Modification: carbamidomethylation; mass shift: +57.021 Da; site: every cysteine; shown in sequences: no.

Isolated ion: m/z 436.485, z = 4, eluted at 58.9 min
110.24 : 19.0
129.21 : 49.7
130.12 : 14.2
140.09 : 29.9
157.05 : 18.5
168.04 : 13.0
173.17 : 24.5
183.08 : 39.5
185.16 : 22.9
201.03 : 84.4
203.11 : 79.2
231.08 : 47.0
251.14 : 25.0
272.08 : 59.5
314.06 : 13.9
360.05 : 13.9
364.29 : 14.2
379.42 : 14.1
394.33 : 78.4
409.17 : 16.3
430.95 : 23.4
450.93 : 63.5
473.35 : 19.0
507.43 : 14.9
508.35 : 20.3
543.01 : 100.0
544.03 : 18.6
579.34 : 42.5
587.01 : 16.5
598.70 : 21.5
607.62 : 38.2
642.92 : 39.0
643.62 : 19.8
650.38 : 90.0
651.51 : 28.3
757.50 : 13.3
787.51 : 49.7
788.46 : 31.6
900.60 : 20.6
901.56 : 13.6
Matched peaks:
157.05  y1-18
203.11  a2
231.08  b2
272.08  y2
360.05  b3
394.33  y7^2
409.17  y3
450.93  y8^2
507.43  y9^2
508.35  y4
543.01  y10^2
579.34  y5
607.62  y11^2
642.92  y12^2
650.38  y6
651.51  y6+i
787.51  y7
788.46  y7+i
900.60  y8
901.56  y8+i
Leading candidate: TEEVAEAILHAAVHPR
Confidence in the match: 0.99
Modified residues: none | Order taken from the database: T1-E2, P15-R16

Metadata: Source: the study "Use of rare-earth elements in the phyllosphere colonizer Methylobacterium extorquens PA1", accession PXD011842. This sample is of Methylorubrum extorquens PA1 origin. Sample details: strain: PA1; material: bacterial cells; setting: in planta (Arabidopsis thaliana phyllosphere). Proteins were subjected to digestion with trypsin. Measured on Orbitrap Fusion (HCD). Low-resolution MS/MS; allow 0.5 m/z on fragment masses.